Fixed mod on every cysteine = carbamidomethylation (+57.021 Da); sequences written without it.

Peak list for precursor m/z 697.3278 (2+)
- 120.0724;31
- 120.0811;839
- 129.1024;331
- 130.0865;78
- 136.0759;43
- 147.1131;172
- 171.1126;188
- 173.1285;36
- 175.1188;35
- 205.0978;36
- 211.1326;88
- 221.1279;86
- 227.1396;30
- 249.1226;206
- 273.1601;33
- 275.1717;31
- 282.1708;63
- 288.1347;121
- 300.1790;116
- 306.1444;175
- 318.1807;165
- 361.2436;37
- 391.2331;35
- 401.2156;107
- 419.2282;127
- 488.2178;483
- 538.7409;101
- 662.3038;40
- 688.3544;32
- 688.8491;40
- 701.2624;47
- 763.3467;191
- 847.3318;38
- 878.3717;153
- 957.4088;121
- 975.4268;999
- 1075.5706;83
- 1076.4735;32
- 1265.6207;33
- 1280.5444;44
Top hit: IGFTPDTEEEQK
How sure: 99%
Other possibilities: nothing close
Modifications: none
Monoisotopic mass: 1392.6409 Da
Mass error: +0.1 ppm
Explained intensity: 86%
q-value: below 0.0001
Protein: Lipoprotein (MXAN_7039, Q1CWS1)
Location: 366-377
Explained peaks:
- 120.0724;31 "?"
- 120.0811;839 "imm(F)"
- 129.1024;331 "y1-H2O"
- 130.0865;78 "y1-NH3"
- 136.0759;43 "?"
- 147.1131;172 "y1"
- 171.1126;188 "b2"
- 173.1285;36 "?"
- 175.1188;35 "?"
- 205.0978;36 "int(GF)"
- 211.1326;88 "?"
- 221.1279;86 "int(FT-CO)"
- 227.1396;30 "?"
- 249.1226;206 "int(FT)"
- 273.1601;33 "?"
- 275.1717;31 "y2"
- 282.1708;63 "?"
- 288.1347;121 "int(GFT-H2O)"
- 300.1790;116 "?"
- 306.1444;175 "int(GFT)"
- 318.1807;165 "b3"
- 361.2436;37 "?"
- 391.2331;35 "a4"
- 401.2156;107 "b4-H2O"
- 419.2282;127 "b4"
- 488.2178;483 "y8^2"
- 538.7409;101 "y9^2"
- 662.3038;40 "y5"
- 688.3544;32 "?"
- 688.8491;40 "?"
- 701.2624;47 "int(PDTEEE)"
- 763.3467;191 "y6"
- 847.3318;38 "?"
- 878.3717;153 "y7"
- 957.4088;121 "y8-H2O"
- 975.4268;999 "y8"
- 1075.5706;83 "?"
- 1076.4735;32 "y9"
- 1265.6207;33 "?"
- 1280.5444;44 "?"

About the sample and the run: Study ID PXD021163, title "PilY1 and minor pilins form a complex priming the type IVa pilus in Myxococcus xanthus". Material from Myxococcus xanthus DK 1622 was analysed. Sample details: strain: DK1622 derivative. Proteolysis: trypsin. Acquisition was done on Q Exactive.